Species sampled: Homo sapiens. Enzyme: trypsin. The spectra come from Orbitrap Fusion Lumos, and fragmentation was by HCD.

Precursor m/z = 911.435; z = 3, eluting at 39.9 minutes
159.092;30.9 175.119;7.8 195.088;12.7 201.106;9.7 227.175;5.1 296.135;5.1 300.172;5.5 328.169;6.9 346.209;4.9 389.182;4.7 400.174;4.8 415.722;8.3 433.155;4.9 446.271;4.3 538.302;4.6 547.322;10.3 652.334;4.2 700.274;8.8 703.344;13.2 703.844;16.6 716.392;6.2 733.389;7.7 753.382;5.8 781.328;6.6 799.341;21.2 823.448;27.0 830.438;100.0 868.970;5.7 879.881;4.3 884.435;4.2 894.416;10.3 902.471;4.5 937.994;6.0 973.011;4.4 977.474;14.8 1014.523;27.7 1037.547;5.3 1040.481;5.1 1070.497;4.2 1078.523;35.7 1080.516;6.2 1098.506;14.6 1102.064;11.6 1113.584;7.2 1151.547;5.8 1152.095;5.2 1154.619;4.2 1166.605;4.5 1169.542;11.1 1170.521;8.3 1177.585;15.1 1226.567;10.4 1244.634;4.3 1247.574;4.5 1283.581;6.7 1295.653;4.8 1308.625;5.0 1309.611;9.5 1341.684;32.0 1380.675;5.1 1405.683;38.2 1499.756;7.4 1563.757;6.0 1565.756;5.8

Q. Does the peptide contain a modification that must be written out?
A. Yes. The peptide carries the following: oxidation on M18.

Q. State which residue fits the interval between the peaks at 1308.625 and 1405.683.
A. Subtraction gives 97.058, which matches the residue mass of proline (P) (97.053).

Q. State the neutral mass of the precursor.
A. Evaluating 3 × (m/z − 1.00728) gives 2731.283 Da.

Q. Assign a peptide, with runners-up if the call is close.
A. GHTTGMDVLWAGTPMVTM[Oxidation]PGETLASR (99%)

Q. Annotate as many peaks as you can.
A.
159.092 imm. W
175.119 y1
195.088 b2
296.135 b3
300.172 LW internal
328.169 PMV internal
400.174 b8²⁺
415.722 y8²⁺
446.271 y4
547.322 y5
700.274 b7
703.344 y13²⁺
703.844 y13²⁺ M+1
733.389 y7
781.328 b8-H2O
799.341 b8
830.438 y8
894.416 b9-H2O
977.474 y9
1014.523 y10-CH4SO
1078.523 y10
1098.506 b10
1113.584 y11-CH4SO
1169.542 b11
1177.585 y11
1226.567 b12
1244.634 y12-CH4SO
1308.625 y12
1309.611 b13-H2O
1341.684 y13-CH4SO
1405.683 y13
1499.756 y15-CH4SO
1563.757 y15

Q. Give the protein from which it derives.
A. UDP-N-acetylglucosamine--peptide N-acetylglucosaminyltransferase 110 kDa subunit (OGT, O15294), residues 929 to 954.

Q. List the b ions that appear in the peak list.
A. b2, b3, b7, b8, b10, b11 and b12.

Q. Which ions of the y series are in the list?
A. y1, y4, y5, y7, y8, y9, y10, y11, y12, y13 and y15.